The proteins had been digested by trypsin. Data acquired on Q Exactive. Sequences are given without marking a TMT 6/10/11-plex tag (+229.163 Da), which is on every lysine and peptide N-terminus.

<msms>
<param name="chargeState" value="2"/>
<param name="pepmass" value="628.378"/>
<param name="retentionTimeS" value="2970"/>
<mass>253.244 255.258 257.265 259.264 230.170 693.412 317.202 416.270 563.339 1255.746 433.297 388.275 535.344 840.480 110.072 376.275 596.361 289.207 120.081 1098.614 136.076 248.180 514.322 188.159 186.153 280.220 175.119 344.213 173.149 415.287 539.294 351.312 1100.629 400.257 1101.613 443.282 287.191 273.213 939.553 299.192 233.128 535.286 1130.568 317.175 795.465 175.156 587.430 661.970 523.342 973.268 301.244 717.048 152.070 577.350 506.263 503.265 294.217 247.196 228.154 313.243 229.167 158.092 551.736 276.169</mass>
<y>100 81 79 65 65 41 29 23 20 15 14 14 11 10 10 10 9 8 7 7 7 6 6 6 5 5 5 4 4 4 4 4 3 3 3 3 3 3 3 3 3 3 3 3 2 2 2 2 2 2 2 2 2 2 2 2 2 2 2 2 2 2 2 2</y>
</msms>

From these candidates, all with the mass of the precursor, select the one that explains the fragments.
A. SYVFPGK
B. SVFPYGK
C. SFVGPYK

B

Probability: 0.99
Fragment assignments:
120.08,imm. F
136.08,imm. Y
230.17,tag ion
289.21,a(1)
317.20,b(1)
376.28,y(1)
388.28,a(2)
415.29,y(2)-H2O
416.27,b(2)
433.30,y(2)
535.34,a(3)
563.34,b(3)
596.36,y(3)
693.41,y(4)
840.48,y(5)
939.55,y(6)
1255.75,precursor